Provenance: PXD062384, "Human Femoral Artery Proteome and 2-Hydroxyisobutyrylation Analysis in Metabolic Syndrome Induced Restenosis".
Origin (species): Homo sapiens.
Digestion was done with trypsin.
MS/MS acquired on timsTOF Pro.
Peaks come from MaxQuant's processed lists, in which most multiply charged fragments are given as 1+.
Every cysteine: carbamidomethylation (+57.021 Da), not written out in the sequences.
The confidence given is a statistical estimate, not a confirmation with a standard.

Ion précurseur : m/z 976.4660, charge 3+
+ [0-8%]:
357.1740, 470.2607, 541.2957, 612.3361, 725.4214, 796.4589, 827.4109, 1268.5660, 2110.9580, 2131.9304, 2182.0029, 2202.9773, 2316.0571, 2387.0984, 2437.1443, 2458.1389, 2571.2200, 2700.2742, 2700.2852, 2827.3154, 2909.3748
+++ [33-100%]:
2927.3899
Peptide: VEQIAAIAQELNELDYYDSHNVNTR plus a sodium ion in place of a proton (+21.982 Da), site not determined, weak, 40%; else another sequence or form, weak, 60%
Ions assigned:
827.4109,y7
1268.5660,y10
2131.9304,y17
2202.9773,y18
2316.0571,y19
2387.0984,y20
2458.1389,y21
2571.2200,y22
357.1740,b3
470.2607,b4
541.2957,b5
612.3361,b6
725.4214,b7
796.4589,b8
2927.3899,prec